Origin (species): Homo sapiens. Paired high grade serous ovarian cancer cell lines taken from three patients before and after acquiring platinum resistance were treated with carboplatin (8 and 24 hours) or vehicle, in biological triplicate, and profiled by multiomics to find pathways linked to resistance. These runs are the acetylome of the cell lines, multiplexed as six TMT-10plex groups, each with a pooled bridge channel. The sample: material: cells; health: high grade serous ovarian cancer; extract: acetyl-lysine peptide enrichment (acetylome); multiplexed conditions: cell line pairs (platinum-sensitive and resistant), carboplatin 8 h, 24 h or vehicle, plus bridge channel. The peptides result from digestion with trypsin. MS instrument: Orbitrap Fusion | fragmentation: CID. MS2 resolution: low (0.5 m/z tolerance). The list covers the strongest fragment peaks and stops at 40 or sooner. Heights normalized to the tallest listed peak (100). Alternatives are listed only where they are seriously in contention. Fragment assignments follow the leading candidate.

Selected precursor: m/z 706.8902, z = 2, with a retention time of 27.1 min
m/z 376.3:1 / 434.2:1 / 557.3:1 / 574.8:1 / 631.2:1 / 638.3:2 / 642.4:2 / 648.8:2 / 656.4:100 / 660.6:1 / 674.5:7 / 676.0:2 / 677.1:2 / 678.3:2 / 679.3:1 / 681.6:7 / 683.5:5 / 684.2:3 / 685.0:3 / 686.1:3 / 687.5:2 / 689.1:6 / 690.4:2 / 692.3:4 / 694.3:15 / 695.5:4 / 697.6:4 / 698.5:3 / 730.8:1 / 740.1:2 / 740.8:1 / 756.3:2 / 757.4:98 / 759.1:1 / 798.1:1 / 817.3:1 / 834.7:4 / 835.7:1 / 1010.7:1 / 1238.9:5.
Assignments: b3 = 642.4 | y6 = 656.4 | b4 = 757.4 | b9 = 1238.9
Best candidate: (tmt)-NQK(ac)DPGVLDR (confidence 0.85); or something else (confidence 0.15)
Molecular formula: C57[13C]4H102N17[15N]O20
Explained intensity: 67%
Bond coverage: 3 of 9
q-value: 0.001
Precursor neutral mass: 1411.766 Da
Stretches of unproven order: N1-K3, P5-D9